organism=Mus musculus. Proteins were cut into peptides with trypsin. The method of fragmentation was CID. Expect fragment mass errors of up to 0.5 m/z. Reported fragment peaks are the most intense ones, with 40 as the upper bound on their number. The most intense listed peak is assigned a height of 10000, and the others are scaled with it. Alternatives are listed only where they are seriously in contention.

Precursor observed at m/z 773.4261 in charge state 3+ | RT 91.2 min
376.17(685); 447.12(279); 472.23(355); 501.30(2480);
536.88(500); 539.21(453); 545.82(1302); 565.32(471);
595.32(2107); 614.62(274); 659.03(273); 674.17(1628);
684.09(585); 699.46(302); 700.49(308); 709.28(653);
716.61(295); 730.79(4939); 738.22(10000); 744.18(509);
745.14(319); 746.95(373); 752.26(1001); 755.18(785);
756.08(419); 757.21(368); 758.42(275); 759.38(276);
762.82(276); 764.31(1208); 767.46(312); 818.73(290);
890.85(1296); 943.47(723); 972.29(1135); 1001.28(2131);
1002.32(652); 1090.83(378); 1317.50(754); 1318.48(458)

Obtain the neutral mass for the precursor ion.
From (m/z − 1.00728) × 3 we get 2317.256 Da.

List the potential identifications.
(+229.16)-EGIFPAVFVQPC(+57.02)PAEAK(+229.16), 0.99

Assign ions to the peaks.
376.17 y1
447.12 y2
501.30 y7^2+ or a3
536.88 b8-H2O^2+
545.82 b8^2+
565.32 y8^2+
595.32 b9^2+
614.62 y9^2+
738.22 y11^2+
744.18 y5
745.14 y5 isotope
764.31 y12-H2O^2+
767.46 prec-H2O^3+
943.47 b7
972.29 b16^2+
1001.28 y7
1002.32 y7 isotope
1317.50 b10
1318.48 b10 isotope

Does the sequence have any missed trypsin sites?
None were missed.

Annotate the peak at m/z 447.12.
m/z: 447.12 | Ion: y2 | Description: the last 2 residues (AK), charge 1+

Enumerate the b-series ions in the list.
b7, b8, b9, b10 and b16.

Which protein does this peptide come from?
SH3 domain-containing protein 19 (Sh3d19, Q91X43), residues 706 to 722.